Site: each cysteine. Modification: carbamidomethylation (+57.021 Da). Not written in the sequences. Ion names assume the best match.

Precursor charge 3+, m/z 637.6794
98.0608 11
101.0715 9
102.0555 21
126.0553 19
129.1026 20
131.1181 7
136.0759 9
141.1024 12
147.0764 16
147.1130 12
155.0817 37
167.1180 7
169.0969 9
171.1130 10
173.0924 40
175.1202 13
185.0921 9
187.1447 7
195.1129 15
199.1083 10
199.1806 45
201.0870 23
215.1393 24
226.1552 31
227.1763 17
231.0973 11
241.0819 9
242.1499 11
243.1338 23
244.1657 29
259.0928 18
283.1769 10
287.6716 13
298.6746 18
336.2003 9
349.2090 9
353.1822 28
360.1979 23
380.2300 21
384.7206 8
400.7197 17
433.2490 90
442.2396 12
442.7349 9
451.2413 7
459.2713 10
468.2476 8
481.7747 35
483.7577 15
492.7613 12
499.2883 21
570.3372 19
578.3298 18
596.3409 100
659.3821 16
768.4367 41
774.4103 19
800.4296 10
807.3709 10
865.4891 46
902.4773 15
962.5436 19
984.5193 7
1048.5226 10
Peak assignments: 102.0555 [imm. E], 129.1026 [y1-H2O], 147.1130 [y1], 173.0924 [a2], 201.0870 [b2], 226.1552 [y2-H2O], 244.1657 [y2], 283.1769 [internal GPK], 298.6746 [y6++], 353.1822 [internal PPGT], 380.2300 [internal PGPK], 499.2883 [y5], 578.3298 [y6-H2O], 596.3409 [y6], 774.4103 [b8]
Proposed peptide: AEPGPKPPPETTLPPGTPK - fairly high, 90%
PTMs: none | Precursor mass error: +0.8 ppm | Intensity explained: 33% | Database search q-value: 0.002 | Stretches of unproven order: A1-E2, P3-P8, P9-L13, P15-T17
Likely also present: LEAPPPTPGQLR (2+, m/z 638.36): 175.1202 [y1], 243.1338 [b2], 570.3372 [y5], 768.4367 [y7], 865.4891 [y8], 962.5436 [y9]

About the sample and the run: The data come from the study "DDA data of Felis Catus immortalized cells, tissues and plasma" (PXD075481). Species sampled: Felis catus. Tissue homogenized in 8 M urea, reduced (TCEP), alkylated (iodoacetamide), trypsin digested, C18 cleaned; nanoLC DDA on Q Exactive HF, mostly 4 h gradients, three replicate runs per tissue. Sample details: material: brain tissue; health: healthy. The digestion used trypsin. MS instrument: Q Exactive HF | fragmentation: HCD.